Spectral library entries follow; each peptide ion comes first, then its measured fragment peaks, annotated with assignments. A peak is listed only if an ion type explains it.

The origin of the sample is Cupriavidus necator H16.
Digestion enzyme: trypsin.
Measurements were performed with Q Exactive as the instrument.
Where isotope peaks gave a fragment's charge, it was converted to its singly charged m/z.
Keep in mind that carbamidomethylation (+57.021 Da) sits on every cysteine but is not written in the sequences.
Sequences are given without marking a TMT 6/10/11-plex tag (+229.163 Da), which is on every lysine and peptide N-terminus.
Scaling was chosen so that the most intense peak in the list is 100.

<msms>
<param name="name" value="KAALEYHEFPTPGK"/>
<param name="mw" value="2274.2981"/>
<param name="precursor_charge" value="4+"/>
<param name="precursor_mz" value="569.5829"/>
<x>102.056 110.072 120.082 136.076 171.114 181.098 199.109 230.171 267.110 301.131 376.277 433.299 530.352 614.372 631.400 728.451 729.505 814.594 842.589 943.637 971.633 1106.700 1134.695 1243.760 1271.755 1372.804 1373.808 1400.798 1519.871 1547.866</x>
<rel_int>7 100 15 21 12 4 7 26 3 4 20 17 87 7 10 16 8 4 11 11 88 18 97 35 44 4 4 50 6 11</rel_int>
<annotation>"imm(E)" "imm(H)" "imm(F)" "imm(Y)" "int PT-CO" "int PT-H2O" "int PT" "tag ion" "int HE" "int YH" "y1" "y2" "y3" "y4-NH3" "y4" "y5" "b3" "a4" "b4" "a5" "b5" "a6" "b6" "a7" "b7" "a8" "a8 isotope" "b8" "a9" "b9"</annotation>
</msms>
Match confidence: 0.95

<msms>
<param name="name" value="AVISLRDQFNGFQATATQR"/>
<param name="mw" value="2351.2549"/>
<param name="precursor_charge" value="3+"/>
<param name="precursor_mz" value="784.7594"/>
<x>101.072 112.088 120.082 158.093 175.120 230.172 273.214 286.153 301.209 303.179 387.200 400.278 513.363 576.312 600.394 647.349 713.483 775.402 852.550 869.584 922.480 967.585 977.001 979.497 984.609 1093.546 1112.670 1368.671 1373.781 1430.800 1483.693 1577.871 1677.929 1705.929 1776.959 1839.912 1860.989 1878.015 2052.078 2352.268</x>
<rel_int>5 3 8 2 12 18 4 2 6 1 1 6 4 2 4 3 2 2 2 2 1 2 1 3 6 4 1 2 2 6 2 4 2 8 5 2 2 3 3 100</rel_int>
<annotation>"imm(Q)" "imm(R-NH3)" "imm(F)" "y1-NH3" "y1" "tag ion" "a1" "y2-NH3" "b1" "y2" "y3-NH3" "b2" "b3" "y5" "b4" "y6" "b5" "y7" "b6-NH3" "b6" "y8" "b7-NH3" "y17++" "y9" "b7" "y10" "b8" "y12" "b10" "b11" "y13" "b12" "a13" "b13" "b14" "y16" "b15-NH3" "b15" "y18" "precursor"</annotation>
</msms>
Match confidence: 0.99